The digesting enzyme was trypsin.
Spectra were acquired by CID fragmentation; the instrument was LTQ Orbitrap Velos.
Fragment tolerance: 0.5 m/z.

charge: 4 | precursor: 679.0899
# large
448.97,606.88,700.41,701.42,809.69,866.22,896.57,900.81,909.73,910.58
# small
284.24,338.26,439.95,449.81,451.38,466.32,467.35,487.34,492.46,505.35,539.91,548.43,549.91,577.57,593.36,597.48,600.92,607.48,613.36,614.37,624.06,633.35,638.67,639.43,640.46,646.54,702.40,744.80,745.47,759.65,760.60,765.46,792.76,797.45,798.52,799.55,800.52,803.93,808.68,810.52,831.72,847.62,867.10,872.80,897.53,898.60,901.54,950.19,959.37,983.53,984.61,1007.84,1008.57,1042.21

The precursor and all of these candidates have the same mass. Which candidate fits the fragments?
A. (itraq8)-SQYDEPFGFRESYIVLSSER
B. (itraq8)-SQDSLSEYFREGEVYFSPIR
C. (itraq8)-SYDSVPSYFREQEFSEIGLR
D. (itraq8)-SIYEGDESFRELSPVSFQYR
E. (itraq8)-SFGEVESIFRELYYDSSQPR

(itraq8)-SIYEGDESFRELSPVSFQYR, choice D. Match counts for b and y ions: 3 for A, 6 for B, 2 for C, 21 for D and 1 for E.

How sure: secure
Peak annotations: 338.26 = y2, 466.32 = y3, 613.36 = y4, 700.41 = y5, 799.55 = y6, 896.57 = y7, 448.97 = y7++, 983.53 = y8, 492.46 = y8++, 505.35 = b2, 797.45 = b4, 809.69 = b11++, 866.22 = b12++, 909.73 = b13++, 487.34 = b2-H2O, 900.81 = b13-H2O++ or b13-NH3++, 614.37 = y4 M+1, 701.42 = y5 M+1, 798.52 = b4 M+1, 800.52 = y6 M+1, 897.53 = y7 M+1, 984.61 = y8 M+1